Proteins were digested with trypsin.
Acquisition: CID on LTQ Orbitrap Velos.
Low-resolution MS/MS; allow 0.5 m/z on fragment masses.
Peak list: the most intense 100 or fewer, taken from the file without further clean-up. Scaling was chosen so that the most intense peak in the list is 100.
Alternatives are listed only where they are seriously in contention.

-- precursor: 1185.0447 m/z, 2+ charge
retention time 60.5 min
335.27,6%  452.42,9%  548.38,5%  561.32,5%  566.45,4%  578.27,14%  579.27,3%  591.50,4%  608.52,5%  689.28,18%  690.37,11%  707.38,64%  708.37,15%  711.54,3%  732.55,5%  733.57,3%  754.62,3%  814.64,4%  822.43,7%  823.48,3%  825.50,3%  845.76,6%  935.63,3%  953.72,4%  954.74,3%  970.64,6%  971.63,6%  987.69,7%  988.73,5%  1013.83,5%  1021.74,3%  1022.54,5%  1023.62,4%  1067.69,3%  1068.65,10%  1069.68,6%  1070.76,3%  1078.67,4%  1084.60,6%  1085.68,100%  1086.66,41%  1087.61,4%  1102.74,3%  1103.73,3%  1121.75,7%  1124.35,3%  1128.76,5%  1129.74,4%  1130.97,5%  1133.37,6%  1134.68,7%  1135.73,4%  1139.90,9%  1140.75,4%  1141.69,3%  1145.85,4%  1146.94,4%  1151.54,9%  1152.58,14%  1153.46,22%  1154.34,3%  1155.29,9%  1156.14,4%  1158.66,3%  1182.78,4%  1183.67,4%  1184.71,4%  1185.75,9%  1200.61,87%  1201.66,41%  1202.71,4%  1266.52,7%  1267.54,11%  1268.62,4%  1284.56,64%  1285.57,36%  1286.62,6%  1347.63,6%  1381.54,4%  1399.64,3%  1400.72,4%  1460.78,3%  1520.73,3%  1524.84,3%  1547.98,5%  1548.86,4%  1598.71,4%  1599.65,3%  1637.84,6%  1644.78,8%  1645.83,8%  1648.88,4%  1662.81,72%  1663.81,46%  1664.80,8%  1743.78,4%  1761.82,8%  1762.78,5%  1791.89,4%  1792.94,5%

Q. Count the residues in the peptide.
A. Residues: 16.

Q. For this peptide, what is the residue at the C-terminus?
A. R, arginine.

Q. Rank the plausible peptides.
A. [+304.2054]-FRYAQDDFSLDENEC[+57.0215]R
Confidence: 0.99
Alternatives: nothing close

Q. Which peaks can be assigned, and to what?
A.
335.27 y2 +C[+57.0215]R
578.27 y4 +NE
707.38 y5 +E
822.43 y6 +D
1022.54 y8 +SL
1284.56 y10 +DF
1399.64 y11 +D
1598.71 y13 +AQ
1761.82 y14 +Y
452.42 b1 +[+304.2054]-F
608.52 b2 +R
970.64 b5 +YAQ
1085.68 b6 +D
1200.61 b7 +D
1347.63 b8 +F
1662.81 b11 +SLD
1791.89 b12 +E
561.32 y4-NH3
689.28 y5-H2O
1151.54 y9-H2O
1152.58 y9-NH3
1266.52 y10-H2O
1267.54 y10-NH3
1381.54 y11-H2O
1743.78 y14-H2O
591.50 b2-NH3
825.50 b4-NH3
1067.69 b6-H2O
1068.65 b6-NH3
1644.78 b11-H2O
579.27 y4 iso1
708.37 y5 iso1
823.48 y6 iso1
1023.62 y8 iso1
1069.68 b6-NH3 iso1
1086.66 b6 iso1
1201.66 b7 iso1
1268.62 y10-NH3 iso1
1285.57 y10 iso1
1400.72 y11 iso1
1599.65 y13 iso1
1663.81 b11 iso1
1762.78 y14 iso1
1792.94 b12 iso1

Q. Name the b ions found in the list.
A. b1, b2, b5, b6, b7, b8, b11 and b12.